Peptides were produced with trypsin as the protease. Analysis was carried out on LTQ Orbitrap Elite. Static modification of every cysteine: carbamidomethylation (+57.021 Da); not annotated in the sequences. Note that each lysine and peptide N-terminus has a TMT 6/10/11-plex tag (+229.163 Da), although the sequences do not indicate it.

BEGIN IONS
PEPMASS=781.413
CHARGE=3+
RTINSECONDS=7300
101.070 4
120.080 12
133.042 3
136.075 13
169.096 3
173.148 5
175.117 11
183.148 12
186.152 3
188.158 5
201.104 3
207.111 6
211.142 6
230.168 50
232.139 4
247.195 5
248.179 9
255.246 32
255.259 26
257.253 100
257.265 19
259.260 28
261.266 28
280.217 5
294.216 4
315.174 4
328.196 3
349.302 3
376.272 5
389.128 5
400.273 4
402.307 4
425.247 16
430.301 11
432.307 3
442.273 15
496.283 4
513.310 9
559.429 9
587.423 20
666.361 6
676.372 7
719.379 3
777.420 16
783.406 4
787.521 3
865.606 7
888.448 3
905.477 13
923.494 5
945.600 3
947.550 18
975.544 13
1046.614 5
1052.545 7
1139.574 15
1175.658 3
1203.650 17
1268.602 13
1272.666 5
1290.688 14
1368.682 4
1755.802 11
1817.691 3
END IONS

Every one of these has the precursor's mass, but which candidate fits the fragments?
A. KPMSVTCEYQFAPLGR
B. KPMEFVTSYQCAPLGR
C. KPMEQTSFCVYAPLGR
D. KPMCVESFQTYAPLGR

Answer: D
b and y ion matches: 7 for A, 7 for B, 8 for C and 17 for D.

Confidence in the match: 99%
Explained peaks:
y1: 175.117
y2: 232.139
y4: 442.273
y5: 513.310
y6: 676.372
y7: 777.420
y8: 905.477
y9: 1052.545
y10: 1139.574
y15: 1755.802
b1: 587.423
b1 2+: 294.216
b4: 975.544
b6: 1203.650
b7: 1290.688
b8 2+: 719.379
b9 2+: 783.406
y3-NH3: 328.196
y4-NH3: 425.247
y5-NH3: 496.283
y8-NH3: 888.448
b7-H2O: 1272.666
a1: 559.429
a3: 787.521
a4: 947.550
a6: 1175.658
PMC internal: 389.128
imm. Q: 101.070
imm. F: 120.080
imm. C(cam): 133.042
imm. Y: 136.075
whole tag: 230.168